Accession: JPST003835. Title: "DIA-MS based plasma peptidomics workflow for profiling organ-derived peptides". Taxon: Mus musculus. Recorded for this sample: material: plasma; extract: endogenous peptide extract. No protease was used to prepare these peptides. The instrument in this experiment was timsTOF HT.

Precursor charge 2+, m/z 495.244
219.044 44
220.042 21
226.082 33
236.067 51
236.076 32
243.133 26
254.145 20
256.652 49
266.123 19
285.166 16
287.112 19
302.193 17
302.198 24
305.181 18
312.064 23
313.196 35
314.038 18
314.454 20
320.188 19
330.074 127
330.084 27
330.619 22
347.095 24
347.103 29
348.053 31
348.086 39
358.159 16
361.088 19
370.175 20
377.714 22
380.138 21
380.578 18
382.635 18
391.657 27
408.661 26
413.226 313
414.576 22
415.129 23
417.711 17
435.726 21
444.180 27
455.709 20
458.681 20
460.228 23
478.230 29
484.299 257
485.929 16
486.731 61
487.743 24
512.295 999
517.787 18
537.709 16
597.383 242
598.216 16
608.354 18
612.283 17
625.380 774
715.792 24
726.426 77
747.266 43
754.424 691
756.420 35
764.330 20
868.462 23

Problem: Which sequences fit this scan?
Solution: RGAQVIENC - 99%

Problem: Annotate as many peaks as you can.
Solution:
219.044: y2-NH3
236.067: y2
243.133: int(IE)
256.652: b5(2+)
285.166: b3
313.196: b6(2+)
347.103: y3-H2O
348.086: y3-NH3
377.714: b7(2+)
413.226: b4
484.299: a5
486.731: precursor-NH3(2+)
512.295: b5
597.383: a6
608.354: b6-NH3
625.380: b6
726.426: a7
754.424: b7
868.462: b8

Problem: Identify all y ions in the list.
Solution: y2.